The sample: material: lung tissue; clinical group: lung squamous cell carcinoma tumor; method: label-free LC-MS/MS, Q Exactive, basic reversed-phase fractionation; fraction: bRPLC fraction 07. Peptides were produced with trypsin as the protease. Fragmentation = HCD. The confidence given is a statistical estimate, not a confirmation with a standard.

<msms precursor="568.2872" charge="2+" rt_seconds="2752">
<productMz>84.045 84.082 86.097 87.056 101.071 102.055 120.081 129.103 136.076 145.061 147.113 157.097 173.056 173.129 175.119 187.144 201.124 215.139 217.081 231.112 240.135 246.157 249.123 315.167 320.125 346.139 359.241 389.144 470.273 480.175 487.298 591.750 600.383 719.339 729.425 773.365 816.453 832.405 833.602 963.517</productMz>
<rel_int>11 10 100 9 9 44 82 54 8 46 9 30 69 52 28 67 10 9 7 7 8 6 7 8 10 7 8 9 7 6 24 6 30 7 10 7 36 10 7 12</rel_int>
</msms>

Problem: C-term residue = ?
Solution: Arginine, i.e. R.

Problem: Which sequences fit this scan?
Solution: [Carbamyl]-EFSEIQLAR (prob. 90%)

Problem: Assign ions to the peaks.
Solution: 175.119 y1+ | 246.157 y2+ | 359.241 y3+ | 487.298 y4+ | 600.383 y5+ | 729.425 y6+ | 816.453 y7+ | 963.517 y8+ | 173.056 b1+ | 320.125 b2+ | 470.273 y4-NH3+ | 389.144 b3-H2O+ | 145.061 a1+ | 217.081 int(SE) | 84.045 Imm-E-H2O | 86.097 Imm-L/I | 101.071 Imm-Q | 102.055 Imm-E | 120.081 Imm-F

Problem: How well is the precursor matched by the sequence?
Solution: From the calculated m/z, 568.2907, an error of -6.2 ppm follows.